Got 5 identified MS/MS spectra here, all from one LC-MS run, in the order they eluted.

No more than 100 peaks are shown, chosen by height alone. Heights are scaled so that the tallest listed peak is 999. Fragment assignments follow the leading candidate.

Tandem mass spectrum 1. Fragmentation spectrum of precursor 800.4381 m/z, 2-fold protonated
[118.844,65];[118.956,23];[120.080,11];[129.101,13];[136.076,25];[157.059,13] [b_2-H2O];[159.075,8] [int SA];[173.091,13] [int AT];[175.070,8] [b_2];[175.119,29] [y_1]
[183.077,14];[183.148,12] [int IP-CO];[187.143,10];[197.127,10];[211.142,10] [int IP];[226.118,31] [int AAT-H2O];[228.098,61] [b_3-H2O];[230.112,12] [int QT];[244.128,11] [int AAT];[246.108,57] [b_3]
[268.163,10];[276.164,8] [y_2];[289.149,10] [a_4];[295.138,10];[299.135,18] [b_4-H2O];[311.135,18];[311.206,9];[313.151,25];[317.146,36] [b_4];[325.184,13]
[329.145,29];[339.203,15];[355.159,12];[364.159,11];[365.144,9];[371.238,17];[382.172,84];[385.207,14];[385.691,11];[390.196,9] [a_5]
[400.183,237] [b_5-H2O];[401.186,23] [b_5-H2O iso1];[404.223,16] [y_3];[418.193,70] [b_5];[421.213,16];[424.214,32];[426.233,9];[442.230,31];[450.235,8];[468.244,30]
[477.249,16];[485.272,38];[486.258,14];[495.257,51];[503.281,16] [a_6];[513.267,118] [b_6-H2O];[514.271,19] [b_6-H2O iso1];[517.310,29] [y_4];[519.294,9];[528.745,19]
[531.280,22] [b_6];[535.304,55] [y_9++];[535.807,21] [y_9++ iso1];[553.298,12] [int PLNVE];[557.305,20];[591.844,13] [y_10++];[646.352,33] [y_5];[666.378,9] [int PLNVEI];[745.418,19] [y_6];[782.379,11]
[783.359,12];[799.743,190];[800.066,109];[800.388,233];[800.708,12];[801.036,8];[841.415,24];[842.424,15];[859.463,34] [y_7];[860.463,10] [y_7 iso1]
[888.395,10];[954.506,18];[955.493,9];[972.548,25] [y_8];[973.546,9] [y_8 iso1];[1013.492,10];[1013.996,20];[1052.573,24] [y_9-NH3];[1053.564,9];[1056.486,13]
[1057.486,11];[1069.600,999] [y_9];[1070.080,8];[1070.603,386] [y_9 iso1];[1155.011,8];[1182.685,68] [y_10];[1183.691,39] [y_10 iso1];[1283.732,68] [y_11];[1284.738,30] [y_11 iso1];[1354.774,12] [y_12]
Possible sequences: {"SSAATIPLNVEIQTR": "very high, 99%"}
Modifications: none
Calculated monoisotopic mass: 1598.8628 Da
Bond coverage: 13 of 14

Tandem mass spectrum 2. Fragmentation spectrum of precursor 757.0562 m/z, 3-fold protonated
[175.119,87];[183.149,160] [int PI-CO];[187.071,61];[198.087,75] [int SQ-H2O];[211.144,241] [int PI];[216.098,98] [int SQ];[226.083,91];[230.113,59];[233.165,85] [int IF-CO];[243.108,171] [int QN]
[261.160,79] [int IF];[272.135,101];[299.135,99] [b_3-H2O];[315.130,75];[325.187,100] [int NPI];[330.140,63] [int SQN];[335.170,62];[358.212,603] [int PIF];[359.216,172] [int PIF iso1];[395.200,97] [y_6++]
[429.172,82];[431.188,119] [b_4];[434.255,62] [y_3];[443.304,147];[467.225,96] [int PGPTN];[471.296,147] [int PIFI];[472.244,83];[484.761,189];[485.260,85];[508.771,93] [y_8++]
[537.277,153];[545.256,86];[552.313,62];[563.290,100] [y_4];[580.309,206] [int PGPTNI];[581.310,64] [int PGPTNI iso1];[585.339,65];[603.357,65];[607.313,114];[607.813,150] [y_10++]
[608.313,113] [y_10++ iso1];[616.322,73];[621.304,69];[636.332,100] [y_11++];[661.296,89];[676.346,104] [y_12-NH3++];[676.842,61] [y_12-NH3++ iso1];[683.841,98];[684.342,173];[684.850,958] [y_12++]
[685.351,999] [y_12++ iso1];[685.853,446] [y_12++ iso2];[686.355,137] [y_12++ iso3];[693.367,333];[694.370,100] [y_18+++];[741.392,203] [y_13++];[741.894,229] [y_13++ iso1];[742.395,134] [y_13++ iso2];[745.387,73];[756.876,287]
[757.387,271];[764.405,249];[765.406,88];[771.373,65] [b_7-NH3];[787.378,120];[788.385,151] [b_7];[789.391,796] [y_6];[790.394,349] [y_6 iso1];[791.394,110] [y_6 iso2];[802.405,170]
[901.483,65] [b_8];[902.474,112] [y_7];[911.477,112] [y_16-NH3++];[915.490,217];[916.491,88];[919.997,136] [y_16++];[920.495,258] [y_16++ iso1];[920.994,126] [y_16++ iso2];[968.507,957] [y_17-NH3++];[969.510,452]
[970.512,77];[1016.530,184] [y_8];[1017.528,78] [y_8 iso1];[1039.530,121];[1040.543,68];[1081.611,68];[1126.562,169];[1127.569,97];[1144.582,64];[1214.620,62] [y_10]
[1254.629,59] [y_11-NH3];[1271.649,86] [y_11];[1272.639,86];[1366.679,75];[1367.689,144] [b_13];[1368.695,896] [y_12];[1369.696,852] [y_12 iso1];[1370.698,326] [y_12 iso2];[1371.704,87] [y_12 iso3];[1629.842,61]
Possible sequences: {"TSQNPIFIPGPTNIPEEMRK": "very high, 99%"}
Modifications: none
Calculated monoisotopic mass: 2268.1573 Da
Bond coverage: 11 of 19

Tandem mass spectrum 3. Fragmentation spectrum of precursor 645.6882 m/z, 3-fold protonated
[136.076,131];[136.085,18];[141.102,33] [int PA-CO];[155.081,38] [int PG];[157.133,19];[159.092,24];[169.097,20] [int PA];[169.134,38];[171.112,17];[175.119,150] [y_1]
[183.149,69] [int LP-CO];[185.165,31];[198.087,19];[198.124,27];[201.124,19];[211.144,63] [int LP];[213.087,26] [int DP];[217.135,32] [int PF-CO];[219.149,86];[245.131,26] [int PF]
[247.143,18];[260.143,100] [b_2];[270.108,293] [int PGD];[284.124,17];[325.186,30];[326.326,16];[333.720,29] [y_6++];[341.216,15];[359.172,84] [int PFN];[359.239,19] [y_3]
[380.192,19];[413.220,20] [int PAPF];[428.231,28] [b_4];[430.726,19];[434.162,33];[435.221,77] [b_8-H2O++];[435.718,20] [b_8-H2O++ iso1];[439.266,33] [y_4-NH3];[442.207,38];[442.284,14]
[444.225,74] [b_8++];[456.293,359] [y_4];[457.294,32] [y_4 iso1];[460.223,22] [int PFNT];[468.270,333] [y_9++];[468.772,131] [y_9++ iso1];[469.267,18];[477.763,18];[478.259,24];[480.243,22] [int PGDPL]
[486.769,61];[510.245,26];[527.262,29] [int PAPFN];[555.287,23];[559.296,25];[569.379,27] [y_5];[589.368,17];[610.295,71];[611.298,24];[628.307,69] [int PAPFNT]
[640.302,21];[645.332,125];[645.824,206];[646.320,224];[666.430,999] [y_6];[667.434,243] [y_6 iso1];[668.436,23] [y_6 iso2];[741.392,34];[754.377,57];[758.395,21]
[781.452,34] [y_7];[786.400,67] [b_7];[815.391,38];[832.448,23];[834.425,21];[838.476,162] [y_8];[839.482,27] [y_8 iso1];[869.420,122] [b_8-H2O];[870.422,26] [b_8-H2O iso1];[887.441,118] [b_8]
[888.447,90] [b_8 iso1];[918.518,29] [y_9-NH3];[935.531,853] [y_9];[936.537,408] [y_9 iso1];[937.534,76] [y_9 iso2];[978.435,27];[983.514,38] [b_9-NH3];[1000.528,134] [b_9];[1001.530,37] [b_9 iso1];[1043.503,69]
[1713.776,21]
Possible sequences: {"MKPAPFNTLPGDPLPLAR": "very high, 99%"}
Modifications: none
Calculated monoisotopic mass: 1934.0448 Da
Bond coverage: 12 of 17

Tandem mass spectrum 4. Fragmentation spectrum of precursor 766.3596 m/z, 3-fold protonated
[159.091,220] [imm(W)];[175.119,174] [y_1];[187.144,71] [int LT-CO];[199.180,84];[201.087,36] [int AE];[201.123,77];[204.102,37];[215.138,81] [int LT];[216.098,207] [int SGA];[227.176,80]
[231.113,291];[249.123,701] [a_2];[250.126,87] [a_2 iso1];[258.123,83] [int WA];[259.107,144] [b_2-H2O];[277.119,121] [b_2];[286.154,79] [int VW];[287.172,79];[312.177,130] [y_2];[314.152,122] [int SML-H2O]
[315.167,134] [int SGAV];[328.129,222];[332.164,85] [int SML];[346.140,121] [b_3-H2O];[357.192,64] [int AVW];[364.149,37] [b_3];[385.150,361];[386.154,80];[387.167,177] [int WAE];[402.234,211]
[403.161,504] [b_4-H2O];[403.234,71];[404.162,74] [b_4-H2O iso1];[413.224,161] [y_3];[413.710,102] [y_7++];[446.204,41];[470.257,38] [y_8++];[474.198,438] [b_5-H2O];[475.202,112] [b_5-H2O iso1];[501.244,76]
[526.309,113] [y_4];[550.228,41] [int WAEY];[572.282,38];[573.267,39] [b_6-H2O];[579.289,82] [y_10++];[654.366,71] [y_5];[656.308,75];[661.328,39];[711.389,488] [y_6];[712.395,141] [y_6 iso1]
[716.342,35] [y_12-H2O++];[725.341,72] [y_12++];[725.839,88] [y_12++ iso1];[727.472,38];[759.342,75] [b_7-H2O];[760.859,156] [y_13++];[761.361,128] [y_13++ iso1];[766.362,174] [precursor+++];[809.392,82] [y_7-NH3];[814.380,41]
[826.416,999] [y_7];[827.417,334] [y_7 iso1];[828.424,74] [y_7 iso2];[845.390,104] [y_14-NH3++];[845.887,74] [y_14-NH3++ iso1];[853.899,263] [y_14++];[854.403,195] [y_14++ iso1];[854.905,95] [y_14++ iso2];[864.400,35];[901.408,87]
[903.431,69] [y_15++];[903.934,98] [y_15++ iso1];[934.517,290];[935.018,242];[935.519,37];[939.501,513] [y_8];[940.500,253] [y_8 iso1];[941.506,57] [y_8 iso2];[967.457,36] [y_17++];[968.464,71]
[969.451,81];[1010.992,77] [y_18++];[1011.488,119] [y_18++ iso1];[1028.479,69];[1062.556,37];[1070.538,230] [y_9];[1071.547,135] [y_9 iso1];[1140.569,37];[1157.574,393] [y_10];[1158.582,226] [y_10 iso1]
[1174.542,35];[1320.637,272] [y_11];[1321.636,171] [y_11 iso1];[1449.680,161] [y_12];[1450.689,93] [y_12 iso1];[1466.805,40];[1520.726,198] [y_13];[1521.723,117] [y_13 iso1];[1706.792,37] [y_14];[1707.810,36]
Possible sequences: {"EFSGAVWAEYSMLDGQLTHR": "very high, 99%"}
Modifications: none
Calculated monoisotopic mass: 2296.0583 Da
Bond coverage: 17 of 19

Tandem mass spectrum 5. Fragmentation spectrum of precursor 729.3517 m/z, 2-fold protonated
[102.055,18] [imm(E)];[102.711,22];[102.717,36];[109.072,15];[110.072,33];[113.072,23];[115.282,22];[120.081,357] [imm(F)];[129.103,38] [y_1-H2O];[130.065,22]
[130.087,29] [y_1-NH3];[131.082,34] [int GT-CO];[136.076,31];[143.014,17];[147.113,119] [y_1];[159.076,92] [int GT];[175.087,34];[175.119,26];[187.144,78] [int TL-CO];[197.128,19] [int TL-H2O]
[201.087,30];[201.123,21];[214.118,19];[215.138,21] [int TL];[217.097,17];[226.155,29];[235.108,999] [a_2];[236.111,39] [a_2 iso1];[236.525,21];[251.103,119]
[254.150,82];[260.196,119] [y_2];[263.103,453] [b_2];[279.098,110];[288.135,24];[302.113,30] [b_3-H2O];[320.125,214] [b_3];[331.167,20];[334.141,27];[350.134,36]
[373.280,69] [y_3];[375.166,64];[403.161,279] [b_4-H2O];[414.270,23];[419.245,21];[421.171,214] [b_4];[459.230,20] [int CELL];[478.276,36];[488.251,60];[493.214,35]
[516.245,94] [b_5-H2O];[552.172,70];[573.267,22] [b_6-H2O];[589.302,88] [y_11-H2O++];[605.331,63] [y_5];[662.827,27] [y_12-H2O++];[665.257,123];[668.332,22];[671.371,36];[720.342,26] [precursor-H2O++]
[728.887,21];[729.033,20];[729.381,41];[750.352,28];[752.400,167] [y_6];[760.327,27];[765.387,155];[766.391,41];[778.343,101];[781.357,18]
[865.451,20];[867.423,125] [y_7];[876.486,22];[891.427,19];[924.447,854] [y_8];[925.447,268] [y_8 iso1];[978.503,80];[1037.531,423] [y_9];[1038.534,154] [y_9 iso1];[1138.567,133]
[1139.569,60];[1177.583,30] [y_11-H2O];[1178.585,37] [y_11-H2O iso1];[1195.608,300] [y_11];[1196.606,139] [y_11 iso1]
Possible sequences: {"DFGTLGDFCELLK": "high, 90%"}

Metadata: Origin (species): Paracoccus denitrificans SD1. Sample details: material: cells. Peptides were generated by digestion with trypsin. Mass spectrometer Orbitrap Exploris 480, fragmentation HCD.